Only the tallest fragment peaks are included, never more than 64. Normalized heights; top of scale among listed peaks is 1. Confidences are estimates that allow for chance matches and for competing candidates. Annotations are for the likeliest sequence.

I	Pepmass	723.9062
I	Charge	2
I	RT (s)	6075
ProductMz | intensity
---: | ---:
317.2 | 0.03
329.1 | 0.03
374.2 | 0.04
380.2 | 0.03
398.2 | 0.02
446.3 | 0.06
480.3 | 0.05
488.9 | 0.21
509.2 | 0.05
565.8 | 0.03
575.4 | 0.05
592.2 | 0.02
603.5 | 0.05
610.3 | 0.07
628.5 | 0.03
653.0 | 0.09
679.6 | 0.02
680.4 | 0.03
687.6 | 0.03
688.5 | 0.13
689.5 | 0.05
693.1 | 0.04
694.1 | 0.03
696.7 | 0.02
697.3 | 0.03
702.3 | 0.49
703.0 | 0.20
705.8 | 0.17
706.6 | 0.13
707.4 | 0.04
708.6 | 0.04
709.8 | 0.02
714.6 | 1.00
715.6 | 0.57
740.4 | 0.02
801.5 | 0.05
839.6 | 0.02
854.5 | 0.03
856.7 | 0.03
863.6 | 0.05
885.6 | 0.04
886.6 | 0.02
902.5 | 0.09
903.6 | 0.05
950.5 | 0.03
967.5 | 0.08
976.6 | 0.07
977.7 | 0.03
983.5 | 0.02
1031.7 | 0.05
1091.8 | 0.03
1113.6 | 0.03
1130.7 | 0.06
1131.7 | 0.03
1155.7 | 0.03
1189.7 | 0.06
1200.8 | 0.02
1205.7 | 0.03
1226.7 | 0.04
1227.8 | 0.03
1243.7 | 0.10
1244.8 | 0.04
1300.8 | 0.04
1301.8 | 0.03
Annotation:
* 317.2 = y3 +LGK
* 480.3 = y4 +Y
* 863.6 = y7 +RVQ
* 976.6 = y8 +I
* 488.9 = y8++
* 1205.7 = y10 +ND
* 653.0 = y11++ +V
* 740.4 = b6
* 839.6 = b7 +V
* 967.5 = b8 +Q
* 1130.7 = b9 +Y
* 1243.7 = b10 +L
* 1300.8 = b11 +G
* 950.5 = b8-NH3
* 1113.6 = b9-NH3
* 1226.7 = b10-NH3
* 714.6 = prec-H2O++
* 977.7 = y8 iso1
* 1131.7 = b9 iso1
* 1227.8 = b10-NH3 iso1
* 1244.8 = b10 iso1
* 1301.8 = b11 iso1
Best match: [Carbamyl]-VVNDIRVQYLGK (fairly high, 85%)
Modifications: carbamylation on the N-terminus
Molecular formula: C64H107N19O19
Calculated monoisotopic mass: 1445.7991 Da
Error: -0.8 ppm
Bonds covered: 10 of 11
From protein: Phenylalanine--tRNA ligase alpha subunit (pheS, P17921)
Neutral mass: 1445.798 Da
Order not shown by the fragments: N3-D4

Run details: The sample derives from Bacillus subtilis subsp. subtilis str. 168. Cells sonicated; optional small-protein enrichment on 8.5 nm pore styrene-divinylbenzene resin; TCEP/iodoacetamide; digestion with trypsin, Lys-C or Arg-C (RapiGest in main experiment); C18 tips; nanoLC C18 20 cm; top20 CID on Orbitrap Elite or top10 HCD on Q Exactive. Sample details: strain: 168 trp+; material: cells; extract: Lys-C digest; method: LTQ Orbitrap Elite, CID. Digestion enzyme: trypsin. Fragmented using CID. Fragment tolerance: 0.5 m/z.